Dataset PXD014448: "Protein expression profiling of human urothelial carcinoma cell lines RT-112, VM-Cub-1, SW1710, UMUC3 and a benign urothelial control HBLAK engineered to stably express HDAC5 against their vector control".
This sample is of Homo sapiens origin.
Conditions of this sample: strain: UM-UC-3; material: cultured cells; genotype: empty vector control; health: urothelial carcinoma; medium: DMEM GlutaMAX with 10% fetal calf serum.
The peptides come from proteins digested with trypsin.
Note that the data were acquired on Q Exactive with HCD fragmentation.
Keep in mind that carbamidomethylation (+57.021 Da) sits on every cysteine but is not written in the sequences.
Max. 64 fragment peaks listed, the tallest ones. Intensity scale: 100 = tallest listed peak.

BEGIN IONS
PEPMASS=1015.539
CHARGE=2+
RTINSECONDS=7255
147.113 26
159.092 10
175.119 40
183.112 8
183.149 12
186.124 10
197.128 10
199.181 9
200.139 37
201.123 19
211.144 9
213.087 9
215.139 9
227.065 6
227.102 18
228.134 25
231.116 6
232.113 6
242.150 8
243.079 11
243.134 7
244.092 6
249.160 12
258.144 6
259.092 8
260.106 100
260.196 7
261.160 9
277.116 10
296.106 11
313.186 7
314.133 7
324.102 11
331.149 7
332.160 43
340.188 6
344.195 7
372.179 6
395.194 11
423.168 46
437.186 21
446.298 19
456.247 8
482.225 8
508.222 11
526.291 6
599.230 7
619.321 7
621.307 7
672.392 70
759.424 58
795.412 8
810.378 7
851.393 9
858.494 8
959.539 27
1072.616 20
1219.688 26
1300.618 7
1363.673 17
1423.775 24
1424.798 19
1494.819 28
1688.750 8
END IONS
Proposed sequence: VCYIAGFFLTVSPESVLK 99%
Molecular formula: C96H148N20O26S
Theoretical neutral mass: 2029.0594 Da
Intensity explained: 58%
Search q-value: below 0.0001
Taxon: Homo sapiens
Residues the ladder does not order: V1-C2, G6-F7, P13-E14, S15-V16
Assigned peaks: 147.113 (y1), 260.196 (y2), 446.298 (y4), 672.392 (y6), 759.424 (y7), 858.494 (y8), 959.539 (y9), 1072.616 (y10), 1219.688 (y11), 1423.775 (y13), 1494.819 (y14), 260.106 (b2), 423.168 (b3), 232.113 (a2), 183.112 (internal TV-H2O), 197.128 (internal LT-H2O), 201.123 (internal TV), 215.139 (internal LT), 227.102 (internal PE), 242.150 (internal IAG), 261.160 (internal FL), 296.106 (internal CY-CO), 314.133 (internal SPE), 324.102 (internal CY), 437.186 (internal CYI), 508.222 (internal CYIA)